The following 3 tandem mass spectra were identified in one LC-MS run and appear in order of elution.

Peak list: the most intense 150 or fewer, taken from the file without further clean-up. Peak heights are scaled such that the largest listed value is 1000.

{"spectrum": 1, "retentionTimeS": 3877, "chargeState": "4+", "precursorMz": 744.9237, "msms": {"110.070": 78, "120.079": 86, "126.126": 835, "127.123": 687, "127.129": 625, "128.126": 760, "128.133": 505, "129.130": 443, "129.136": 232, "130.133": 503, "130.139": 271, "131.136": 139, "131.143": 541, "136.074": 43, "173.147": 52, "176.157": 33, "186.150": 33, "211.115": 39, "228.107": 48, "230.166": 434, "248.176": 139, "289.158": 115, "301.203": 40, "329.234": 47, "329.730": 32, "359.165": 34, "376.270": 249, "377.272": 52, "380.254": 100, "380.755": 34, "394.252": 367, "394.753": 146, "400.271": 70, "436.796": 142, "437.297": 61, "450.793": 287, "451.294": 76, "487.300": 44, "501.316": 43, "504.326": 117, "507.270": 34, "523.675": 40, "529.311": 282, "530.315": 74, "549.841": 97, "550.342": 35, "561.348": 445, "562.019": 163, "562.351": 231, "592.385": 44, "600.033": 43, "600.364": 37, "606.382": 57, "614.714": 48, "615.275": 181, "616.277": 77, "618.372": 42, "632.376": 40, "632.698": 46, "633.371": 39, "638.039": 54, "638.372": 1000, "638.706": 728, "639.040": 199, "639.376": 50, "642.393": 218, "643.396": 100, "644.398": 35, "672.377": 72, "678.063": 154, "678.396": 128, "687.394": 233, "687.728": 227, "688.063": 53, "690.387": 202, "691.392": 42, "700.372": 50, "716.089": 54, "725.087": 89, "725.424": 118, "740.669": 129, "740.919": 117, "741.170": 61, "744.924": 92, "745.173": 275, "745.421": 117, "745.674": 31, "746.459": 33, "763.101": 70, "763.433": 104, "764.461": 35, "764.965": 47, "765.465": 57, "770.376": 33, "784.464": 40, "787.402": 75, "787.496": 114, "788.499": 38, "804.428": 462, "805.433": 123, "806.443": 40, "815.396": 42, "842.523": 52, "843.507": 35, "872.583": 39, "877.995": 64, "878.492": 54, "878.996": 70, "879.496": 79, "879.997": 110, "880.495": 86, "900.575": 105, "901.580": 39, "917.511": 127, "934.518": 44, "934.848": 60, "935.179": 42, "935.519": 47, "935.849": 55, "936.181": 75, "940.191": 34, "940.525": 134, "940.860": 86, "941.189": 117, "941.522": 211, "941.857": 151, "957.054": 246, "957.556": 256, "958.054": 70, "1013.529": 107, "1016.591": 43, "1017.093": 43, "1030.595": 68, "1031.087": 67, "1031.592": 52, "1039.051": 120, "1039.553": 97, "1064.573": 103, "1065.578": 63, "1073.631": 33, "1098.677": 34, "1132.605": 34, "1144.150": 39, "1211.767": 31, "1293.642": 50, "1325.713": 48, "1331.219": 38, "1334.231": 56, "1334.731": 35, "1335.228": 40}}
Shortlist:
1. [+229.1629]-AK[+229.1629]ELPTLK[+229.1629]DNDFINEGQK[+229.1629], near certain, 99%
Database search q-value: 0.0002
Taxon: Mus musculus
Observed mass: 2975.666 Da
Matched peaks:
| m/z | ion |
|---|---|
| 120.079 | imm. F |
| 126.126 | reporter ion |
| 127.123 | reporter ion |
| 127.129 | reporter ion |
| 128.126 | reporter ion |
| 128.133 | reporter ion |
| 129.130 | reporter ion |
| 129.136 | reporter ion |
| 130.133 | reporter ion |
| 130.139 | reporter ion |
| 131.136 | reporter ion |
| 131.143 | reporter ion |
| 230.166 | tag ion |
| 301.203 | b1 |
| 329.730 | b2++ |
| 376.270 | y1 |
| 377.272 | y1 isotope |
| 394.252 | b3++ |
| 394.753 | b3++ isotope |
| 450.793 | b4++ |
| 451.294 | b4++ isotope |
| 487.300 | y2-NH3 |
| 504.326 | y2 |
| 523.675 | b8+++ |
| 549.841 | b6++ |
| 550.342 | b6++ isotope |
| 561.348 | y3 |
| 562.019 | b9+++ |
| 562.351 | b9+++ isotope |
| 600.033 | b10+++ |
| 600.364 | b10+++ isotope |
| 606.382 | b7++ |
| 638.372 | b11+++ |
| 638.706 | b11+++ isotope |
| 639.040 | b11+++ 2nd isotope |
| 639.376 | b11+++ 3rd isotope |
| 672.377 | y4-H2O |
| 687.394 | b12+++ |
| 687.728 | b12+++ isotope |
| 688.063 | b12+++ 2nd isotope |
| 690.387 | y4 |
| 691.392 | y4 isotope |
| 725.087 | b13+++ |
| 725.424 | b13+++ isotope |
| 740.669 | p-NH3++++ |
| 740.919 | p-NH3++++ isotope |
| 741.170 | p-NH3++++ 2nd isotope |
| 744.924 | p++++ |
| 745.173 | p++++ isotope |
| 745.421 | p++++ 2nd isotope |
| 745.674 | p++++ 3rd isotope |
| 763.101 | b14+++ |
| 763.433 | b14+++ isotope |
| 784.464 | internal-PTLK[+229.1629]D |
| 787.402 | y5-NH3 |
| 787.496 | b3 |
| 788.499 | b3 isotope |
| 804.428 | y5 |
| 805.433 | y5 isotope |
| 806.443 | y5 2nd isotope |
| 842.523 | b9++ |
| 872.583 | a4 |
| 900.575 | b4 |
| 901.580 | b4 isotope |
| 917.511 | y6 |
| 957.054 | b11++ |
| 957.556 | b11++ isotope |
| 958.054 | b11++ 2nd isotope |
| 1030.595 | b12++ |
| 1031.087 | b12++ isotope |
| 1031.592 | b12++ 2nd isotope |
| 1039.051 | y14++ |
| 1039.553 | y14++ isotope |
| 1064.573 | y7 |
| 1065.578 | y7 isotope |
| 1098.677 | b6 |
| 1144.150 | b14++ |
| 1211.767 | b7 |
| 1293.642 | y9 |

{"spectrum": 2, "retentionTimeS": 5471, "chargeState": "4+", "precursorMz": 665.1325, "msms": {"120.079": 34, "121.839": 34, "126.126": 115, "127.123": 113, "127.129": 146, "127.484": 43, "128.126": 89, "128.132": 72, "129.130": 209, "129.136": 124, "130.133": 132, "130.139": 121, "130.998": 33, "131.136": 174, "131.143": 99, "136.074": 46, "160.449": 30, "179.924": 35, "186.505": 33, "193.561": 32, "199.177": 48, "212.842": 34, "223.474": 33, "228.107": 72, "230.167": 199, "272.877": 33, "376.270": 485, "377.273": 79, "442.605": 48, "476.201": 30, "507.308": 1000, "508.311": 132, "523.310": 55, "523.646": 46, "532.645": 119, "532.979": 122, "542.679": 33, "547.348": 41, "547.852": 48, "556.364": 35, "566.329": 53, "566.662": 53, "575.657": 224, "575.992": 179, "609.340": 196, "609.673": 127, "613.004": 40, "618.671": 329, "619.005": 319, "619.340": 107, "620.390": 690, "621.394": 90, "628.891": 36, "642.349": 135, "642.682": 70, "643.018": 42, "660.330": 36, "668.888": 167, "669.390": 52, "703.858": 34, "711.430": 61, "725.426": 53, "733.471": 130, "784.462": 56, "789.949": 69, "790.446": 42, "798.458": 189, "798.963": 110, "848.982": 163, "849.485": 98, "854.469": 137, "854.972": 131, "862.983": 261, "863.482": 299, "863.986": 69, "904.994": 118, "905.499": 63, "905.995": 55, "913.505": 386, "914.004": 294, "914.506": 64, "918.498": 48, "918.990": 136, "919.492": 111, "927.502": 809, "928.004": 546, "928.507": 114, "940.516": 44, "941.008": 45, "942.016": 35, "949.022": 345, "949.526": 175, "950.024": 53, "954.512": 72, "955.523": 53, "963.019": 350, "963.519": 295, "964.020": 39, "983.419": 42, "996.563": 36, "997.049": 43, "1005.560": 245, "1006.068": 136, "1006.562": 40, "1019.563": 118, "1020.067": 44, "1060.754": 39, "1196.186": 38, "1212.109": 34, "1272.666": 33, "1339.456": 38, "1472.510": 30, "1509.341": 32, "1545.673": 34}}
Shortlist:
1. [+229.1629]-RTLQILRENLEEEAIIMK[+229.1629], very likely, 90%
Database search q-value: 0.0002
Taxon: Mus musculus
Observed mass: 2656.501 Da
Matched peaks:
| m/z | ion |
|---|---|
| 126.126 | reporter ion |
| 127.123 | reporter ion |
| 127.129 | reporter ion |
| 128.126 | reporter ion |
| 128.132 | reporter ion |
| 129.130 | reporter ion |
| 129.136 | reporter ion |
| 130.133 | reporter ion |
| 130.139 | reporter ion |
| 131.136 | reporter ion |
| 131.143 | reporter ion |
| 230.167 | tag ion |
| 376.270 | y1 |
| 377.273 | y1 isotope |
| 507.308 | y2 |
| 508.311 | y2 isotope |
| 532.645 | b11+++ |
| 532.979 | b11+++ isotope |
| 547.348 | b7-NH3++ |
| 547.852 | b7-NH3++ isotope |
| 575.657 | b12+++ |
| 575.992 | b12+++ isotope |
| 618.671 | b13+++ |
| 619.005 | b13+++ isotope |
| 619.340 | b13+++ 2nd isotope |
| 620.390 | y3 |
| 621.394 | y3 isotope |
| 642.349 | b14+++ |
| 642.682 | b14+++ isotope |
| 643.018 | b14+++ 2nd isotope |
| 668.888 | b9-NH3++ |
| 669.390 | b9-NH3++ isotope |
| 711.430 | b4-NH3 |
| 725.426 | b10-NH3++ |
| 733.471 | y4 |
| 789.949 | b11-NH3++ |
| 790.446 | b11-NH3++ isotope |
| 798.458 | b11++ |
| 798.963 | b11++ isotope |
| 854.469 | b12-NH3++ |
| 854.972 | b12-NH3++ isotope |
| 862.983 | b12++ |
| 863.482 | b12++ isotope |
| 863.986 | b12++ 2nd isotope |
| 918.498 | b13-H2O++ |
| 918.990 | b13-NH3++ |
| 919.492 | b13-NH3++ isotope |
| 927.502 | b13++ |
| 928.004 | b13++ isotope |
| 928.507 | b13++ 2nd isotope |
| 954.512 | b14-NH3++ |
| 963.019 | b14++ |
| 963.519 | b14++ isotope |
| 964.020 | b14++ 2nd isotope |
| 1019.563 | b15++ |
| 1020.067 | b15++ isotope |

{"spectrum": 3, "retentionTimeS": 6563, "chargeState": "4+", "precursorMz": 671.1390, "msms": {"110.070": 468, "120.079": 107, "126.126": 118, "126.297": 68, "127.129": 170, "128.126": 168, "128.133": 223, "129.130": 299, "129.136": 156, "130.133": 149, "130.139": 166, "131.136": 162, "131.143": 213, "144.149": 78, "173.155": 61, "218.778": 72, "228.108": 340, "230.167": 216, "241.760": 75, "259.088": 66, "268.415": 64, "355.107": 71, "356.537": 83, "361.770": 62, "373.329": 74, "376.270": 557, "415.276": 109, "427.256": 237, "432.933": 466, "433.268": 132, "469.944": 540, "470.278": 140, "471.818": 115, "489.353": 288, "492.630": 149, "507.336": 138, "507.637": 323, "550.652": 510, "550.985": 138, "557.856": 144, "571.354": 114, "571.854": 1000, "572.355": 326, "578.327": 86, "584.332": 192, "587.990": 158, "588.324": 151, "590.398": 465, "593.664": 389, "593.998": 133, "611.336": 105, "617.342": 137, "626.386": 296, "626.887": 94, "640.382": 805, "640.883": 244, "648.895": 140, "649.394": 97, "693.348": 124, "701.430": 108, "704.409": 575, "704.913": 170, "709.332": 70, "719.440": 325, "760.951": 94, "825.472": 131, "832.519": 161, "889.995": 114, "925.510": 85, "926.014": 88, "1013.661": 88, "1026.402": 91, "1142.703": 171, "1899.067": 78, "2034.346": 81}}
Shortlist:
1. [+229.1629]-LK[+229.1629]EIAEHQLEEALETLK[+229.1629], near certain, 99%
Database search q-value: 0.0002
Taxon: Mus musculus
Observed mass: 2680.527 Da
Matched peaks:
| m/z | ion |
|---|---|
| 110.070 | imm. H |
| 126.126 | reporter ion |
| 127.129 | reporter ion |
| 128.126 | reporter ion |
| 128.133 | reporter ion |
| 129.130 | reporter ion |
| 129.136 | reporter ion |
| 130.133 | reporter ion |
| 130.139 | reporter ion |
| 131.136 | reporter ion |
| 131.143 | reporter ion |
| 230.167 | tag ion |
| 259.088 | internal-EE |
| 376.270 | y1 |
| 415.276 | b3++ |
| 427.256 | b7+++ |
| 469.944 | b8+++ |
| 470.278 | b8+++ isotope |
| 471.818 | b4++ |
| 489.353 | y2 |
| 507.336 | b5++ |
| 507.637 | b9+++ |
| 550.652 | b10+++ |
| 550.985 | b10+++ isotope |
| 571.854 | b6++ |
| 572.355 | b6++ isotope |
| 590.398 | y3 |
| 593.664 | b11+++ |
| 593.998 | b11+++ isotope |
| 617.342 | b12+++ |
| 640.382 | b7++ |
| 640.883 | b7++ isotope |
| 701.430 | y4-H2O |
| 704.409 | b8++ |
| 704.913 | b8++ isotope |
| 719.440 | y4 |
| 760.951 | b9++ |
| 825.472 | b10++ |
| 832.519 | y5 |
| 889.995 | b11++ |
| 925.510 | b12++ |
| 926.014 | b12++ isotope |
| 1013.661 | b5 |
| 1142.703 | b6 |

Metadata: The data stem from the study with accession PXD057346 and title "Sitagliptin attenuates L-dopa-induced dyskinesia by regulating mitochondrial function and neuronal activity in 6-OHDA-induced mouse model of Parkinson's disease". Sample from Mus musculus. Conditions of this sample: run type: fraction series; material: striatum; mixed conditions: vehicle + L-dopa and sitagliptin + L-dopa; fraction: fraction 09. Enzyme used for proteolysis: trypsin. Spectra were acquired by HCD fragmentation; the instrument was Orbitrap Exploris 240.